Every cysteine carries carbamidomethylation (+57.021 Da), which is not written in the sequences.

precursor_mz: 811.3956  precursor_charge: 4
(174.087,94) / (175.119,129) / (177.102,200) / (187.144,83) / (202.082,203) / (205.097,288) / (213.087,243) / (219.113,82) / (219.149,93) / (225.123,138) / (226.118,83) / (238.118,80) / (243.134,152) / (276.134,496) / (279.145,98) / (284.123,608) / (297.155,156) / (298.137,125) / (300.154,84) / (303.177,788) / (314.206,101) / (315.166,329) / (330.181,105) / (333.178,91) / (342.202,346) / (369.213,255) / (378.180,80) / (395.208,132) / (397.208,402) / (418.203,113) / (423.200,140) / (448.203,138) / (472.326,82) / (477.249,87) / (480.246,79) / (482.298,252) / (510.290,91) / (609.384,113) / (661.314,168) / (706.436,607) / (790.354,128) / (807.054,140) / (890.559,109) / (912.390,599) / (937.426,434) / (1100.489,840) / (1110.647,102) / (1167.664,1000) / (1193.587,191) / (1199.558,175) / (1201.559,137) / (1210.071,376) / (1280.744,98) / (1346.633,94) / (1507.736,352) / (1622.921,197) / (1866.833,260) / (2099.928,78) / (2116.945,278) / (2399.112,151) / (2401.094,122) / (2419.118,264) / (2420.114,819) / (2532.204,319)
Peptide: NSLPDALLPNLLDRTPNEEIDHQNDDQR, 0.90
Mass error: -2.1 ppm | Intensity explained: 36% | Cleavages seen: 9 of 27 | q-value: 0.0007 | Protein match: Dedicator of cytokinesis 7 (Dock7, A0A8C2MF64) | Species: Cricetulus griseus | Stretches of unproven order: N1-S2, P4-L7, P9-D13, R14-D21, H22-D25
Annotation:
174.09  a2
175.12  y1
202.08  b2
284.12  internal-PDA
297.16  b3-H2O
298.14  b3-NH3
300.15  internal-DAL
303.18  y2
315.17  b3
342.20  internal-LLD
397.21  internal-LPDA
418.20  y3
510.29  internal-PDALL
912.39  y7
1201.56  y20-NH3++
1210.07  y20++
1866.83  y15
2401.09  y20-H2O
2419.12  y20
2532.20  y21

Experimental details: Taxonomy: Cricetulus griseus. Conditions of this sample: strain: CHO cells; material: cells; extract: membrane fraction. Proteins were digested with trypsin. The spectra were recorded on Q Exactive HF. Multiply charged fragments may be listed at their singly charged m/z, since the data were charge-deconvoluted.